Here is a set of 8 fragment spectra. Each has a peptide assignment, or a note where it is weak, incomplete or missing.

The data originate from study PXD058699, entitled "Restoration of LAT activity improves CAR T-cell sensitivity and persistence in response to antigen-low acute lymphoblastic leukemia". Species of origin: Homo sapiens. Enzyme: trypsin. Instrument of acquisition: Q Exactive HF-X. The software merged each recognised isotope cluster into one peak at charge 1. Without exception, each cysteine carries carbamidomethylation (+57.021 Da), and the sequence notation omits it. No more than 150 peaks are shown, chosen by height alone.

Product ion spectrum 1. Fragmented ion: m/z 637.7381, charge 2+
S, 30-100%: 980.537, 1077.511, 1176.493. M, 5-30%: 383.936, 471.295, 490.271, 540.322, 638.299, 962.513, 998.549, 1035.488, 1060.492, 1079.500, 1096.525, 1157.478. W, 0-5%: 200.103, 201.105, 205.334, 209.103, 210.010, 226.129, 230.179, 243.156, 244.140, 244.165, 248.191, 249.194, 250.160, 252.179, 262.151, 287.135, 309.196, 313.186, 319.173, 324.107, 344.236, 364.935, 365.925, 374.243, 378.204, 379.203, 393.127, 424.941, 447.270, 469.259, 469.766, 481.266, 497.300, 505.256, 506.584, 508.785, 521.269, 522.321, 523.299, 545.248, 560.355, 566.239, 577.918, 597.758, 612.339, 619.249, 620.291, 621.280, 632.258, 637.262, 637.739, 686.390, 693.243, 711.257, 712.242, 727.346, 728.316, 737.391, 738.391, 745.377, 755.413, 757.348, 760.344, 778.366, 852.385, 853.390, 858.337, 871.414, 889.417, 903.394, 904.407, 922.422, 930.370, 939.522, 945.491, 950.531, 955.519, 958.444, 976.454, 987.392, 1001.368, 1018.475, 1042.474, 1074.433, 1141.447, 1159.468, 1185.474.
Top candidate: S(+79.97)RS(+79.97)GS(+79.97)IKGSR
Reliability: 0.80
Other contenders: anything else (0.20)
Matched peaks: b2-H3PO4+ 226.129 | y2-H2O+ 244.140 | y2+ 262.151 | y3+ 319.173 | b2+ 324.107 | b3-H3PO4+ 393.127 | y4+ 447.270 | y9-H3PO4++ 505.256 | y5+ 560.355 | parent++ 637.739 | y7-H3PO4+ 686.390 | y6+ 727.346 | y8-H3PO4+ 853.390 | b7-H3PO4+ 858.337

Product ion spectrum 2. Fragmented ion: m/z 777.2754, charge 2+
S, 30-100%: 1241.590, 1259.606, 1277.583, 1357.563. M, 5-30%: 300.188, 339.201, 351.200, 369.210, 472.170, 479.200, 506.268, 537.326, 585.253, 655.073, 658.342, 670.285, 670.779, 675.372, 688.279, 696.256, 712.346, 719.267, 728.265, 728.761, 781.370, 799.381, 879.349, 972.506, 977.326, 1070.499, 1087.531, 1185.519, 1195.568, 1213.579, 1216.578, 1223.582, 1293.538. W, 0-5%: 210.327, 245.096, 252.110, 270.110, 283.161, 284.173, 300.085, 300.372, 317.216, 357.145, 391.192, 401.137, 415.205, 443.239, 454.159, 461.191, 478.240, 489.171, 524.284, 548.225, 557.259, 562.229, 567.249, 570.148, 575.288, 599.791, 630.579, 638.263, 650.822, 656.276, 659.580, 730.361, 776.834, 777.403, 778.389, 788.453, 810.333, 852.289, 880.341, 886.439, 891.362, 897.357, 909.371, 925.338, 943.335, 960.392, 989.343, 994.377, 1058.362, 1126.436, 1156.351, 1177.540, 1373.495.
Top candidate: ATDS(+79.97)DLS(+79.97)S(+79.97)PRHK
Reliability: 0.45
Other contenders: AT(+79.97)DSDLS(+79.97)S(+79.97)PRHK (0.40); anything else (0.15)
Positional isomers that this scan does not fully resolve.
Matched peaks, assuming the first: b3-H2O+ 270.110 | y2+ 284.173 | b4-H3PO4+ 357.145 | b5-H3PO4+ 472.170 | y4+ 537.326 | b5+ 570.148 | b6-H3PO4+ 585.253 | y7-H3PO4+ 886.439

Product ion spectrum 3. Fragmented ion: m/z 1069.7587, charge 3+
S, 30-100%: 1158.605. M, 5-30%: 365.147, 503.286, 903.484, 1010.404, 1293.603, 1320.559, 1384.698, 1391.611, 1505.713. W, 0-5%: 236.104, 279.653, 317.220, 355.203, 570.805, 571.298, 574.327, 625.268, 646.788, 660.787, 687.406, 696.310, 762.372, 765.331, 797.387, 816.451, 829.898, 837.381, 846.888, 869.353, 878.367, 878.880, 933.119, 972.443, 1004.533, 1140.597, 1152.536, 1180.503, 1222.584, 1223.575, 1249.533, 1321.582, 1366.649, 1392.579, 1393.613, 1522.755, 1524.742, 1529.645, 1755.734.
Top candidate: AGS(+79.97)LAGRSDDGLS(+79.97)AAS(+79.97)S(+79.97)PEPGTSELAGEGLK
Reliability: 0.65
Other contenders: AGSLAGRS(+79.97)DDGLS(+79.97)AAS(+79.97)S(+79.97)PEPGTSELAGEGLK (0.25)
Positional isomers that this scan does not fully resolve.
Matched peaks, assuming the first: y3+ 317.220 | y5+ 503.286 | y12-H2O++ 570.805 | y12-NH3++ 571.298 | y6+ 574.327 | b13-H3PO4++ 625.268 | b14-H3PO4++ 660.787 | y7+ 687.406 | b15-H3PO4++ 696.310 | b9-H3PO4+ 797.387 | y8+ 816.451 | y9+ 903.484 | y10+ 1004.533 | b10+ 1010.404 | y12-H2O+ 1140.597 | y12+ 1158.605 | b12+ 1180.503 | b13-H3PO4+ 1249.533 | b14-H3PO4+ 1320.559 | y14+ 1384.698 | b15-H3PO4+ 1391.611

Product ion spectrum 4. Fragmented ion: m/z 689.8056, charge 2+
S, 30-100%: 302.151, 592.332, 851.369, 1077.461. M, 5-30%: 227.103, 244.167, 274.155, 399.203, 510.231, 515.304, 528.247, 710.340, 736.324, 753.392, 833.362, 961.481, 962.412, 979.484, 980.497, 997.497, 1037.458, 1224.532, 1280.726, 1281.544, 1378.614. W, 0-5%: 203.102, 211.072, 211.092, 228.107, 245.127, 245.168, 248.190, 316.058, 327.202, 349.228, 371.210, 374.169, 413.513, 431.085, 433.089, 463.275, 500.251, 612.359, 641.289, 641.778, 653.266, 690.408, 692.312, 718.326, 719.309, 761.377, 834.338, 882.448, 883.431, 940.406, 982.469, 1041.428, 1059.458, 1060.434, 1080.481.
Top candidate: PGFPEPTNNT(+79.97)PK
Reliability: 0.99
Matched peaks: int PE 227.103 | int PE isotope 228.107 | y2+ 244.167 | int FP 245.127 | y2+ isotope 245.168 | a3+ 274.155 | b3+ 302.151 | y3-H3PO4+ 327.202 | a4+ 371.210 | int FPE 374.169 | b4+ 399.203 | a5+ 500.251 | b5-H2O+ 510.231 | b5+ 528.247 | y11++ 641.289 | y5+ 653.266 | y7-H3PO4+ 753.392 | y7-H2O+ 833.362 | y7-NH3+ 834.338 | y7+ 851.369 | y8-H2O+ 962.412 | y9-H3PO4+ 979.484 | b10-H3PO4+ 1037.458 | y9-H2O+ 1059.458 | y9-NH3+ 1060.434 | y9+ 1077.461 | y10+ 1224.532 | y11+ 1281.544 | parent+ 1378.614

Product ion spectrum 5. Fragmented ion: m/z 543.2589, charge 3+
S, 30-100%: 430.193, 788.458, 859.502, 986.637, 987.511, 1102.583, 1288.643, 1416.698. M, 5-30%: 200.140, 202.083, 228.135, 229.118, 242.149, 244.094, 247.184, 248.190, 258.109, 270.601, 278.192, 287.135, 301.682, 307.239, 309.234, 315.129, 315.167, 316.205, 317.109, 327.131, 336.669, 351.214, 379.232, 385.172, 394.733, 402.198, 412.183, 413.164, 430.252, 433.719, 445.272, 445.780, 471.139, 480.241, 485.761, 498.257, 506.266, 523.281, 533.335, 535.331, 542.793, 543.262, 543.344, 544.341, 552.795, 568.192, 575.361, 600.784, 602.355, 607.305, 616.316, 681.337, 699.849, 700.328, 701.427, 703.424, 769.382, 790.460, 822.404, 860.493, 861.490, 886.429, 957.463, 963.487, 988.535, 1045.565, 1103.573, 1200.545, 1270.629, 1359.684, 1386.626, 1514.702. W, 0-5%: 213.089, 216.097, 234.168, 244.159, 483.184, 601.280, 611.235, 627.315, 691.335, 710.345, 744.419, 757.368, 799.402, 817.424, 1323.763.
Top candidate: none found

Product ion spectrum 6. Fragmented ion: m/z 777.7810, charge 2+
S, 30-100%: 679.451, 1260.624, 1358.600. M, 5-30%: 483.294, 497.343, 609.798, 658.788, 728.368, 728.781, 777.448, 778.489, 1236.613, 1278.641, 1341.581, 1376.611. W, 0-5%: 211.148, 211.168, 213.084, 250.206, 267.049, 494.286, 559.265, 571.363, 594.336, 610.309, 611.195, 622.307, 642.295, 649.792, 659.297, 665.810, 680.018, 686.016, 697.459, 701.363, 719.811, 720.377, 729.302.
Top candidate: S(+79.97)RS(+79.97)YT(+79.97)PEYRR
Reliability: 0.20
Other contenders: S(+79.97)RSY(+79.97)T(+79.97)PEYRR (0.20); SRS(+79.97)Y(+79.97)T(+79.97)PEYRR (0.05); S(+79.97)RS(+79.97)Y(+79.97)TPEYRR (0.05); anything else (0.50)
Positional isomers that this scan does not fully resolve.
Matched peaks, assuming the first: y3+ 494.286 | y5+ 720.377 | parent-H3PO4++ 728.781

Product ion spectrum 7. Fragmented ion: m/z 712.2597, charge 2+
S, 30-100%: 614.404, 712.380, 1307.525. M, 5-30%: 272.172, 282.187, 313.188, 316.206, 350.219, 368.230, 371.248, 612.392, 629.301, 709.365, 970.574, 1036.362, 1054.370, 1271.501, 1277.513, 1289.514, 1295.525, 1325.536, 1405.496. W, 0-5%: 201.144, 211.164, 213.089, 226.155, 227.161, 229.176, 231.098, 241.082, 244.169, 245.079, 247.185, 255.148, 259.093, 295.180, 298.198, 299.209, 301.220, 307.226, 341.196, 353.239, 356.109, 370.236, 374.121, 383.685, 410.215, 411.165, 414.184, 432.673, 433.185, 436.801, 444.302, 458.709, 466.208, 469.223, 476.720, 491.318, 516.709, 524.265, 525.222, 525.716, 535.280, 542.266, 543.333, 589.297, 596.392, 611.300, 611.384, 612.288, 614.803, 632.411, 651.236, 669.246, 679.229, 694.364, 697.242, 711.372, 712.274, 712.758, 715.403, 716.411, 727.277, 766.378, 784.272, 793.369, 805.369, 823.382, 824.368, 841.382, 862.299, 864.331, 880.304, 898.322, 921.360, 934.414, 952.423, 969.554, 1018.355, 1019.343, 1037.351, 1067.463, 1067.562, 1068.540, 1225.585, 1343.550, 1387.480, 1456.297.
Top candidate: EEDEGHSNSS(+79.97)PR
Reliability: 0.98
Matched peaks: a2+ 231.098 | b2-H2O+ 241.082 | y2-NH3+ 255.148 | b2+ 259.093 | y2+ 272.172 | y3-H3PO4+ 341.196 | b3-H2O+ 356.109 | b3+ 374.121 | y7-H3PO4++ 383.685 | y7++ 432.673 | y9-H3PO4++ 476.720 | y5-H3PO4+ 542.266 | y6-H3PO4+ 629.301 | a6+ 669.246 | b6-H2O+ 679.229 | b6+ 697.242 | y6+ 727.277 | b7+ 784.272 | y8-H3PO4+ 823.382 | y7+ 864.331 | b8-H2O+ 880.304 | b8+ 898.322 | y8+ 921.360 | y9-H3PO4+ 952.423 | b10-H3PO4+ 1054.370 | y10-H3PO4+ 1067.463

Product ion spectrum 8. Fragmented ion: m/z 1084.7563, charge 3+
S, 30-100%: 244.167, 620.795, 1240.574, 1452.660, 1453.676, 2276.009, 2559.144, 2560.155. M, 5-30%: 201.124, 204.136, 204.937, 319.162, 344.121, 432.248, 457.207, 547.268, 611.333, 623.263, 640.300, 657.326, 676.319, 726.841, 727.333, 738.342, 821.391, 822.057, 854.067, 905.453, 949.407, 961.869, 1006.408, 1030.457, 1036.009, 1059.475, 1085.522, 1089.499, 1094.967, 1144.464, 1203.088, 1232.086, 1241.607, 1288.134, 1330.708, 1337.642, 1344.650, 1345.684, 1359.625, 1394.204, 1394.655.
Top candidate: LSLNNDIFEANS(+79.97)DS(+79.97)DQQS(+79.97)ETKEDTSPK
Reliability: 0.60
Other contenders: LSLNNDIFEANS(+79.97)DSDQQS(+79.97)ET(+79.97)KEDTSPK (0.05); LSLNNDIFEANSDS(+79.97)DQQS(+79.97)ET(+79.97)KEDTSPK (0.05); LSLNNDIFEANS(+79.97)DS(+79.97)DQQSET(+79.97)KEDTSPK (0.05); anything else (0.25)
Positional isomers that this scan does not fully resolve.
Matched peaks, assuming the first: b2+ 201.124 | y2+ 244.167 | y4+ 432.248 | y5+ 547.268 | b6-NH3+ 640.300 | b6+ 657.326 | y6+ 676.319 | y8+ 905.453